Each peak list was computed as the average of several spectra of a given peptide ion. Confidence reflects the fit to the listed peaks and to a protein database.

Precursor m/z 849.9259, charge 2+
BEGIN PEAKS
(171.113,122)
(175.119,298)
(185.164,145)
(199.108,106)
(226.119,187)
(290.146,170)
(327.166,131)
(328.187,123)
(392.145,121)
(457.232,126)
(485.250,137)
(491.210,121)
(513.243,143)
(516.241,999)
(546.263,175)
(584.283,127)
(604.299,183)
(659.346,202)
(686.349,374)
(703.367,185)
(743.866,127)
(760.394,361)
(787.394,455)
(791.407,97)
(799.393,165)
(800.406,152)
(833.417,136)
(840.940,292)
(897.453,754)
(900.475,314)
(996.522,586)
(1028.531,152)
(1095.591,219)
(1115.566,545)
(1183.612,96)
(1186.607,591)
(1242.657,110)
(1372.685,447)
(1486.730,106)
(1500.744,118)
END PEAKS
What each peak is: y1 175.12, y2 290.15, y4 516.24, y6 686.35, y7 787.39, y8 900.48, y9 1028.53, y10 1115.57, y11 1186.61, y12 1372.69, y13 1500.74, b2 199.11, b3 327.17, b4 513.24, b5 584.28, b11 1183.61, a2 171.11, a4 485.25, int PQ 226.12
Candidates: {"TPQWASQITGIPEDR": "99%"}
Chemical formula: C74H115N21O25; Monoisotopic mass: 1697.8373 Da; Share of listed intensity explained: 55%; Taxon: Escherichia coli; Order taken from the database: T1-P2, G10-I11, P12-E13

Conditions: The sample was sourced from Escherichia coli. The peptide ions were fragmented by HCD.